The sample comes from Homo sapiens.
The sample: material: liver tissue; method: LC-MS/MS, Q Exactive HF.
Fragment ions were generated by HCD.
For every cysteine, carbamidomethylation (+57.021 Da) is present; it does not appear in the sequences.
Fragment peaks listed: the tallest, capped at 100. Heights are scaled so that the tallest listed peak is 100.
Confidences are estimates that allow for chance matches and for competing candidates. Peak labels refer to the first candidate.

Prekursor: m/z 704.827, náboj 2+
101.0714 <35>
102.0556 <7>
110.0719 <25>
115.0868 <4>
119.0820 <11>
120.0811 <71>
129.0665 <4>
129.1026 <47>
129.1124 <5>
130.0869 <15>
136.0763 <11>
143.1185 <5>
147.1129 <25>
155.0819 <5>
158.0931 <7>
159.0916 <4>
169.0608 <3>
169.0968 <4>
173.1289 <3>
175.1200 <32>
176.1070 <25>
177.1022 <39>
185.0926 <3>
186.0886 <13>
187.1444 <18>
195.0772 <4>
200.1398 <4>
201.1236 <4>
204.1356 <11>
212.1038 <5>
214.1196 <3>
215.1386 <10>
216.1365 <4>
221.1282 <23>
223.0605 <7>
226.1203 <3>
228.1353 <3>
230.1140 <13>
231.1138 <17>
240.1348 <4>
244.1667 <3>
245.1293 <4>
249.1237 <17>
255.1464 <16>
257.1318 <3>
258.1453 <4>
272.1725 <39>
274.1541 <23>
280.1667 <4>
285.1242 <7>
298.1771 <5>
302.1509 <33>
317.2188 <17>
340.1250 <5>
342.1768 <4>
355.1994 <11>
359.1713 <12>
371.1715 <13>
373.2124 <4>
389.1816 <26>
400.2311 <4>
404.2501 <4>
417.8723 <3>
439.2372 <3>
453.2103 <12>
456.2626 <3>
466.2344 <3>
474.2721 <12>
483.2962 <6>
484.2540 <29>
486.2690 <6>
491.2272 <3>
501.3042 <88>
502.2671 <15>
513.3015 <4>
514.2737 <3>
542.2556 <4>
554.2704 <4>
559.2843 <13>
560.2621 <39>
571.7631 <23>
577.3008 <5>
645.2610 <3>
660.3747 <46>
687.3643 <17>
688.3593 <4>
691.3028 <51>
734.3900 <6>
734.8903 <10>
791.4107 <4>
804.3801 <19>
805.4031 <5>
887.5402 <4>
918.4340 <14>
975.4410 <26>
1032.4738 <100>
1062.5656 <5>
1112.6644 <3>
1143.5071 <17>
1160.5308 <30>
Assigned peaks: 175.1200 y1, 272.1725 y2, 400.2311 y3, 560.2621 y4, 691.3028 y5, 804.3801 y6, 918.4340 y7, 1032.4738 y9, 1160.5308 y10, 249.1237 b2, 491.2272 b5, 158.0931 y1-NH3, 255.1464 y2-NH3, 542.2556 y4-H2O, 1143.5071 y10-NH3, 231.1138 b2-H2O, 359.1713 b3-H2O, 221.1282 a2, 342.1768 internal GGNL, 101.0714 Q immonium, 120.0811 F immonium, 129.1124 R immonium
Match: FTQGGNLMCQPR
Match confidence: very strong, 99%
Chemical formula: C58H93N19O18S2 | Theoretical neutral mass: 1407.6387 Da | Bonds covered: 9 of 11 | Protein's organism: Homo sapiens | Precursor neutral mass: 1407.639 Da | Order not fixed by the main ion series: F1-T2